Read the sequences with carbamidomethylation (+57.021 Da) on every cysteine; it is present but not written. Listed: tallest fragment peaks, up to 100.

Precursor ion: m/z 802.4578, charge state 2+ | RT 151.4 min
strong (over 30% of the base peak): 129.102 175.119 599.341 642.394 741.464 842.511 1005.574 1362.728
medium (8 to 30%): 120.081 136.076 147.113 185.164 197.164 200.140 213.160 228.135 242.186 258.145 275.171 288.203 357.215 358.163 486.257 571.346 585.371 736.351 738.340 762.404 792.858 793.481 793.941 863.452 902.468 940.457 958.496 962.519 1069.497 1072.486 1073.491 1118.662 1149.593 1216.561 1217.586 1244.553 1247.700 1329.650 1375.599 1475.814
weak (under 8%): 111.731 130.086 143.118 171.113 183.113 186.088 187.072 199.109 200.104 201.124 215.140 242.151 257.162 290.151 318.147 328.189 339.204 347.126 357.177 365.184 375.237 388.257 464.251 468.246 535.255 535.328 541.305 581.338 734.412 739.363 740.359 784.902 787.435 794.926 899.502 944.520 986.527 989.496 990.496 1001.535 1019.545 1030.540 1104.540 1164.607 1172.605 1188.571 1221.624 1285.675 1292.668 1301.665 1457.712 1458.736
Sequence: KLDEIYTVGPITVR
P(correct): 0.99
PTMs: none | Molecular formula: C73H122N18O22 | Theoretical neutral mass: 1602.8981 Da | Intensity explained: 51% | Precursor neutral mass: 1602.901 Da | Order not fixed by the main ion series: P10-I11, T12-V13
Peaks accounted for: Imm-Y (136.076) | y1 (175.119) | int. TV-H2O (183.113) | int. TV (201.124) | int. IT (215.140) | b2 (242.186) | y2-NH3 (257.162) | int. TVG (258.145) | b3-H2O (339.204) | b3 (357.215) | int. LDE (358.163) | y3 (375.237) | b4-H2O (468.246) | b4 (486.257) | a5 (571.346) | y5 (585.371) | b5 (599.341) | y6 (642.394) | a6 (734.412) | y7 (741.464) | b6 (762.404) | prec-NH3 2+ (793.941) | y8 (842.511) | b7 (863.452) | b8 (962.519) | b9-H2O (1001.535) | y9 (1005.574) | b9 (1019.545) | y10 (1118.662) | y11 (1247.700) | y12 (1362.728) | y13 (1475.814)
Looks chimeric with: YRGSEFTVEFLQK (2+, m/z 802.41): y1 (147.113) | y2 (275.171) | y3 (388.257) | y4 (535.328) | b8 (940.457) | b9 (1069.497) | b10 (1216.561) | b11 (1329.650) | b12 (1457.712)

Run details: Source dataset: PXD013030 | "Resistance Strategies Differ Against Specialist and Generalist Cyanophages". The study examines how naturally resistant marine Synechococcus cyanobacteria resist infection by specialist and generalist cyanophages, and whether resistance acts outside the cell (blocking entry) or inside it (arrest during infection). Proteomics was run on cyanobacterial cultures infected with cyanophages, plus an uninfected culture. Recorded for this sample: organism: Synechococcus; treatment: cyanophage infection. Proteolysis was carried out with trypsin. Instrument = Q Exactive; fragmentation = HCD.